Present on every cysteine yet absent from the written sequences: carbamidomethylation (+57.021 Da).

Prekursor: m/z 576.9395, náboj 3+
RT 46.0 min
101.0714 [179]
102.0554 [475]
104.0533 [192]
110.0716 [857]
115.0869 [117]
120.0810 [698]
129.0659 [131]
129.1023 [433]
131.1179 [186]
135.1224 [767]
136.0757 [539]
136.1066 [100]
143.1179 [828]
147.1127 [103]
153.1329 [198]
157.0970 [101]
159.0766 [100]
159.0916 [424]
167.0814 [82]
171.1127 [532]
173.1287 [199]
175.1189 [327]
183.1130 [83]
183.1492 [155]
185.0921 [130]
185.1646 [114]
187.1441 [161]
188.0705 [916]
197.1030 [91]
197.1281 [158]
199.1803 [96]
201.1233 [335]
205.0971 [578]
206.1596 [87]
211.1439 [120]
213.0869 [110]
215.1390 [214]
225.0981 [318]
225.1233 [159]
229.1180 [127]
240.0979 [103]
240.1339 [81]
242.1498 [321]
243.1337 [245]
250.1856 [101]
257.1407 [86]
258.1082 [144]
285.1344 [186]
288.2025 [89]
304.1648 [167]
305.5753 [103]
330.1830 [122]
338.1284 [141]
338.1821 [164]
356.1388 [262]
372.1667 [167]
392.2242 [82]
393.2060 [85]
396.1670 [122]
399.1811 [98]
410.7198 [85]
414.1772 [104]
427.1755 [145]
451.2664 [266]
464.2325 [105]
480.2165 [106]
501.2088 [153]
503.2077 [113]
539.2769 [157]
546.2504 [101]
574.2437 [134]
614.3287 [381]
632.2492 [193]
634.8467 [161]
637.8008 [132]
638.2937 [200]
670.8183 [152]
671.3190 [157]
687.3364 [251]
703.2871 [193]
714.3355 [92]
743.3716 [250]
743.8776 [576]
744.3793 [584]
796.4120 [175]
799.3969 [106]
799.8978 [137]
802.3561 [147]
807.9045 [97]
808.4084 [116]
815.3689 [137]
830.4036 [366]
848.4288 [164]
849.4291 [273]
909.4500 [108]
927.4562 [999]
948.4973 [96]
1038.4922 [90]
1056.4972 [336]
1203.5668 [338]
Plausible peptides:
1) VAMSHFEPSEYIRY - almost certain
Error: -0.6 ppm; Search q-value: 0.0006; Protein: Aconitate hydratase, mitochondrial (Aco2, Q99KI0); Location: 32-45; Organism: Mus musculus; Neutral mass: 1727.797 Da; Peptide ends: one end was not made by the enzyme
Fragment matches:
102.0554	E immonium
104.0533	M immonium
110.0716	H immonium
120.0810	F immonium
136.0757	Y immonium
143.1179	a2
171.1127	b2
338.1284	internal MSH-H2O
338.1821	y2
356.1388	internal MSH
372.1667	internal SHF
396.1670	internal HFE-H2O
414.1772	internal HFE
427.1755	internal AMSH
451.2664	y3
464.2325	y7^2
501.2088	internal SHFE
503.2077	internal MSHF
614.3287	y4
670.8183	y10^2
671.3190	y10^2 isotope
714.3355	y11^2
743.3716	y5
802.3561	b7
815.3689	y13^2
830.4036	y6
909.4500	y7-H2O
927.4562	y7
1038.4922	y8-H2O
1056.4972	y8
1203.5668	y9

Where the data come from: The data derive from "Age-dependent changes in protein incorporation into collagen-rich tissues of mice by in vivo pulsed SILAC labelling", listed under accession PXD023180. The sample under study is from Mus musculus. Recorded for this sample: treatment: pulsed SILAC heavy lysine diet. Proteolysis: trypsin. These are HCD spectra.